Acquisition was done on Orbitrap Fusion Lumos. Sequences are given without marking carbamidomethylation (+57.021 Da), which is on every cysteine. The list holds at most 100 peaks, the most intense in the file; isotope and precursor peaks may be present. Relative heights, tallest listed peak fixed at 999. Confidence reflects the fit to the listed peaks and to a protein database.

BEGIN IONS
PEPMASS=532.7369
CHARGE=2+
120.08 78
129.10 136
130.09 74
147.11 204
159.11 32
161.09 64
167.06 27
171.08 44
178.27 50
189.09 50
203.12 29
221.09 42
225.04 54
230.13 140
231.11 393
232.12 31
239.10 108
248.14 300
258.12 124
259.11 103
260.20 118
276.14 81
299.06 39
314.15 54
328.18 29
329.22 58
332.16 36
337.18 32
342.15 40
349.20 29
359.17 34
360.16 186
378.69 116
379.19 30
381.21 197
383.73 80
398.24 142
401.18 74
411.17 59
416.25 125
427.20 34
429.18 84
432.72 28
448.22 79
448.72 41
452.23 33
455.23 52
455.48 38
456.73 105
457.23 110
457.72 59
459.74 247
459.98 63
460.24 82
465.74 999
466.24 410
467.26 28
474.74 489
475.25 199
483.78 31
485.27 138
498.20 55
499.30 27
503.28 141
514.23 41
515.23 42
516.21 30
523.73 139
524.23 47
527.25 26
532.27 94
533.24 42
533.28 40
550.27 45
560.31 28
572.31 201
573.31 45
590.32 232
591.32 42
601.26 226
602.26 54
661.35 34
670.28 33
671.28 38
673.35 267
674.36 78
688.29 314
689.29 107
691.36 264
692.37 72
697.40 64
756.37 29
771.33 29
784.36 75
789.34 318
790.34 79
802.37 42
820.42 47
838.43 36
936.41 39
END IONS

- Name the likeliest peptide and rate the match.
  QFTSSSS[+79.9663]IK (probable, 95%)

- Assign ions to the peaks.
  y7 at 789.34 | y6 at 688.29 | a2 at 248.14 | y7-H3PO4 at 691.36 | y6-H3PO4 at 590.32 | y5 at 601.26 | y1 at 147.11 | b3-NH3 at 360.16 | y5-H3PO4 at 503.28 | precursor-H2O^2 at 523.73 | y1-H2O at 129.10 | y4-H3PO4 at 416.25 | b2-H2O at 258.12 | y2 at 260.20 | y6 13C at 689.29 | b2-NH3 at 259.11 | b2 at 276.14 | y7 13C at 790.34 | imm. F at 120.08 | y1-NH3 at 130.09 | y7-H3PO4 13C at 692.37 | y3-H3PO4 at 329.22 | y5 13C at 602.26 | precursor-H2O^2 13C at 524.23 | y6-H3PO4 13C at 591.32 | y4 at 514.23 | y8 at 936.41 | y8-H3PO4 at 838.43 | y3 at 427.20 | b3-H2O at 359.17 | y6-H2O at 670.28 | y7-H2O at 771.33

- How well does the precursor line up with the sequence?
  By calculation the m/z is 532.7366, which means an error of +0.5 ppm.